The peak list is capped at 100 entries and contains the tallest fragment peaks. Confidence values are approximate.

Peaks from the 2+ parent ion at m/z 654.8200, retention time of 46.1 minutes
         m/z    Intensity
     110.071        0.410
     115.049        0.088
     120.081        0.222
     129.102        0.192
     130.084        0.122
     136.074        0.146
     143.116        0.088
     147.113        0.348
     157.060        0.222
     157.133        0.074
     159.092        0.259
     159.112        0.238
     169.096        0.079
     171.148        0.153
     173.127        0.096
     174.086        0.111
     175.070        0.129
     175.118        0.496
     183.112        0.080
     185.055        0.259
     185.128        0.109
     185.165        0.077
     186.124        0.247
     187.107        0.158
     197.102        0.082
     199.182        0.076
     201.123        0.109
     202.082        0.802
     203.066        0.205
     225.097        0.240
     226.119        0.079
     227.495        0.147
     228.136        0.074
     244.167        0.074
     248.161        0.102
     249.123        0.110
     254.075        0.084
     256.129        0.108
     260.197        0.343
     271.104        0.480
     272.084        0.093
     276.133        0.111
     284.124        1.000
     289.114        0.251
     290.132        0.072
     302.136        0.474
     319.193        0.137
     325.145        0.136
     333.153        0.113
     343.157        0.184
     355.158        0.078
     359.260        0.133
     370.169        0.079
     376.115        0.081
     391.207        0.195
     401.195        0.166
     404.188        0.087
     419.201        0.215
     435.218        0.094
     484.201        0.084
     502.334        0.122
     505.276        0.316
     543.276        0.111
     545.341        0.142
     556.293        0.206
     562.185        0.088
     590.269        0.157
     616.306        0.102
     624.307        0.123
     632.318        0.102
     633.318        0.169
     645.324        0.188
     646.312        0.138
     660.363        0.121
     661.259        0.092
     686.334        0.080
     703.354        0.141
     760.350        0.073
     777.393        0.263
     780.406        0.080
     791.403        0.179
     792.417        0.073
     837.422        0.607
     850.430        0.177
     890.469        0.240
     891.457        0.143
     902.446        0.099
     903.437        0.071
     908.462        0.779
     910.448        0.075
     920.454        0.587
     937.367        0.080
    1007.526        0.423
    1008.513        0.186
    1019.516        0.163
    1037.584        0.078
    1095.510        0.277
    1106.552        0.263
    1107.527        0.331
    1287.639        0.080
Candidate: SNSVEMDWVLK picked at isotope +1
Match probability: 0.90
Modified residues: none; Calculated mass: 1306.6227 Da; Cleavages seen: 9 of 10; Observed mass: 1307.625 Da (M+1 peak)
Interpreted peaks: 129.10 y1-H2O, 130.08 y1-NH3, 147.11 y1, 159.09 imm. W, 174.09 a2, 185.06 b2-NH3, 202.08 b2, 260.20 y2, 271.10 b3-H2O, 272.08 b3-NH3, 289.11 b3, 359.26 y3, 370.17 b4-H2O, 376.12 int. EMD, 545.34 y4, 645.32 parent-H2O^2+, 660.36 y5, 791.40 y6, 902.45 y7-H2O, 903.44 y7-NH3, 920.45 y7, 1019.52 y8, 1106.55 y9

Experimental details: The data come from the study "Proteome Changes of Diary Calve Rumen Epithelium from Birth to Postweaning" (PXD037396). The sample comes from Bos taurus. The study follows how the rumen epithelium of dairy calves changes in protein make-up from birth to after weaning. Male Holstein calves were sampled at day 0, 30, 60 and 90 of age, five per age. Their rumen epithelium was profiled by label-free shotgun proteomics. Conditions of this sample: strain: Holstein; material: rumen epithelium. Protease: trypsin. Fragment spectra were generated by HCD and measured on Q Exactive HF.